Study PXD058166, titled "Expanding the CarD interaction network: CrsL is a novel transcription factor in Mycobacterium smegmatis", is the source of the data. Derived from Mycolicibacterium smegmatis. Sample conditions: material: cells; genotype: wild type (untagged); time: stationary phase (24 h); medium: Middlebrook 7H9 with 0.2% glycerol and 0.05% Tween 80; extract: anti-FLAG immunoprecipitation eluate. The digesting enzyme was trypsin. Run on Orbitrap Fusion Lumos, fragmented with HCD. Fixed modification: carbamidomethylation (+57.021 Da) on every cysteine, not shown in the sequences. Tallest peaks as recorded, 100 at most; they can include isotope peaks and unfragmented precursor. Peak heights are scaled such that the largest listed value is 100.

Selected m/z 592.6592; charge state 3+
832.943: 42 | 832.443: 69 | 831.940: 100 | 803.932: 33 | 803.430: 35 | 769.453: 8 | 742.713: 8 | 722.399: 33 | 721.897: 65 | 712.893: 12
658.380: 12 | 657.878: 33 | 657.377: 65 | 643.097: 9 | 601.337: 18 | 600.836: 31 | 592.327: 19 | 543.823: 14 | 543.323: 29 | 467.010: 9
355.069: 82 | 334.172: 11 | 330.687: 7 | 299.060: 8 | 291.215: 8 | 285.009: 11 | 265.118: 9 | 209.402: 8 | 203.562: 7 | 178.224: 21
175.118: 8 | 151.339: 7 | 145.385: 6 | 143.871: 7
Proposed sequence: LGYELDSLRGELAALR, probable, 90%
PTMs: none | Elemental formula: C78H130N22O25 | Backbone bonds with an ion: 7 of 15 | Precursor neutral mass: 1774.956 Da
Assignments:
y1 175.118
b3 334.172
y10++ 543.323
y10++ isotope 543.823
y11++ 600.836
y11++ isotope 601.337
y12++ 657.377
y12++ isotope 657.878
y12++ 2nd isotope 658.380
y13-H2O++ 712.893
y13++ 721.897
y13++ isotope 722.399
y14++ 803.430
y14++ isotope 803.932
y15++ 831.940
y15++ isotope 832.443
y15++ 2nd isotope 832.943